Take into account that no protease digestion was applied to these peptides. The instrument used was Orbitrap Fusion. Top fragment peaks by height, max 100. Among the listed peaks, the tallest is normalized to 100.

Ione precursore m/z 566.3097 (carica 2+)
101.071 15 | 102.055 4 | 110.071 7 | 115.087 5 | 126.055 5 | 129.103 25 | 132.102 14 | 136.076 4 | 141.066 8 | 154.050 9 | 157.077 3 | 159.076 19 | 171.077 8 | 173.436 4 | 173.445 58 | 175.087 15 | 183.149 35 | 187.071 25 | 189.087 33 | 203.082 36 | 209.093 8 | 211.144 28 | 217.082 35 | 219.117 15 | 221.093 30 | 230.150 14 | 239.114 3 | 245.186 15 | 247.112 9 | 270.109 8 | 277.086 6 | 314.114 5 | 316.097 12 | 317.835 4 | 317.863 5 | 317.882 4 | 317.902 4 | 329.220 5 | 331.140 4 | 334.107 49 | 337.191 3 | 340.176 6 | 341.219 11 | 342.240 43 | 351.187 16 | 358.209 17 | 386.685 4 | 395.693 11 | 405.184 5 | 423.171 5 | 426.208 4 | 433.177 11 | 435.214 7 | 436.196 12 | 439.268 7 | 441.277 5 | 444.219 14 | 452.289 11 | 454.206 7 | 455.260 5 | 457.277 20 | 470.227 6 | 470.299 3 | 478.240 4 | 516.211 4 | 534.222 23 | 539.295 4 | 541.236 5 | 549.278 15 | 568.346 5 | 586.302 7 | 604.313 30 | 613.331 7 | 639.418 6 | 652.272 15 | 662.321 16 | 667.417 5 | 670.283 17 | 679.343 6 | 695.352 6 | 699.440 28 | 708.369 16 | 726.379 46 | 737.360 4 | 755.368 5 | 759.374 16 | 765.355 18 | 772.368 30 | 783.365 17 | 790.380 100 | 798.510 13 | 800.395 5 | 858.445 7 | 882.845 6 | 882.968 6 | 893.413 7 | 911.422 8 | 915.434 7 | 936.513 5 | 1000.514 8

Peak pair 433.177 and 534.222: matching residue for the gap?
Subtraction gives 101.045, which matches the residue mass of threonine (T) (101.048).

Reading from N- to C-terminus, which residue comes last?
The residue is leucine or isoleucine (L/I).

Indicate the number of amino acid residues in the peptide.
Its length is 10 residues.

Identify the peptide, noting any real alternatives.
GEM(+15.99)VTKQPLI (very strong)

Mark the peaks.
101.071 -> imm. Q; 102.055 -> imm. E; 132.102 -> y1; 159.076 -> a2; 187.071 -> b2; 245.186 -> y2; 270.109 -> b3-CH4SO; 316.097 -> b3-H2O; 329.220 -> internal VTK; 334.107 -> b3; 341.219 -> y6-H2O++; 342.240 -> y3; 358.209 -> internal TKQ; 386.685 -> b7-H2O++; 395.693 -> b7++; 405.184 -> a4; 433.177 -> b4; 435.214 -> b8-H2O++; 444.219 -> b8++; 452.289 -> y4-H2O; 455.260 -> internal TKQP; 457.277 -> internal VTKQ; 470.227 -> b5-CH4SO; 470.299 -> y4; 516.211 -> b5-H2O; 534.222 -> b5; 662.321 -> b6; 699.440 -> y6; 726.379 -> b7-CH4SO; 772.368 -> b7-H2O; 790.380 -> b7; 798.510 -> y7; 936.513 -> b9-CH4SO; 1000.514 -> b9

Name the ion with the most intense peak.
Ion b7 is the peak at m/z 790.380: the first 7 residues (GEMVTKQ), charge 1+.

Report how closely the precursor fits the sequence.
Since the calculated m/z is 566.3075, the error works out to +3.8 ppm.